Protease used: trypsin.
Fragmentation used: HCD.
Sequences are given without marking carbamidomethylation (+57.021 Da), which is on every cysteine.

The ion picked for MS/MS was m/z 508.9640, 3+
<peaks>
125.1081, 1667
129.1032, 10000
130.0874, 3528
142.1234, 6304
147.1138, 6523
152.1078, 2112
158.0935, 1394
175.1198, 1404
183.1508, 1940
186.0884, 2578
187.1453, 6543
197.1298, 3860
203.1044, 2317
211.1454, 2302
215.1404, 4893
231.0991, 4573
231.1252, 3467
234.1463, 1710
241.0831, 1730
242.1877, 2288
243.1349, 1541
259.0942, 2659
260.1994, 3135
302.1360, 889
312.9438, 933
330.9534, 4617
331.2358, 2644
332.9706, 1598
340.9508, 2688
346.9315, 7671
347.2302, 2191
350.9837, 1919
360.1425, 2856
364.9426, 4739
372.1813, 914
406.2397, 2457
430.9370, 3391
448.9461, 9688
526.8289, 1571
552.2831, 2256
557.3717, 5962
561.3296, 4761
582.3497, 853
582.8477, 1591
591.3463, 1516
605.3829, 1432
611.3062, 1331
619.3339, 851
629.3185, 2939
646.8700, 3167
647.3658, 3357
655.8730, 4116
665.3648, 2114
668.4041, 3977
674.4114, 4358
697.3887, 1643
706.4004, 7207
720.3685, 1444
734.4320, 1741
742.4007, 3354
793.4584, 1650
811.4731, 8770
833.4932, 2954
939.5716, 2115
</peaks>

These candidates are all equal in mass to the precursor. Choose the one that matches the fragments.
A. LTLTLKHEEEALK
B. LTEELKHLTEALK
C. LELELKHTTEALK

B (LTEELKHLTEALK). How many b and y ions match? 6 for A, 13 for B and 6 for C.

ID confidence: 99%
Peaks accounted for: {"129.1032": "y1-18", "130.0874": "y1-17", "147.1138": "y1", "187.1453": "a2", "197.1298": "b2-18", "215.1404": "b2", "242.1877": "y2-18", "260.1994": "y2", "302.1360": "int(TEA)", "331.2358": "y3", "360.1425": "int(TEE)", "372.1813": "int(EEL)", "406.2397": "y7^2", "526.8289": "y9^2", "561.3296": "y5", "582.3497": "y10-18^2", "591.3463": "y10^2", "646.8700": "y11-18^2", "647.3658": "y11-17^2", "655.8730": "y11^2", "674.4114": "y6", "697.3887": "b6-17", "706.4004": "y12^2", "793.4584": "y7-18", "811.4731": "y7", "939.5716": "y8"}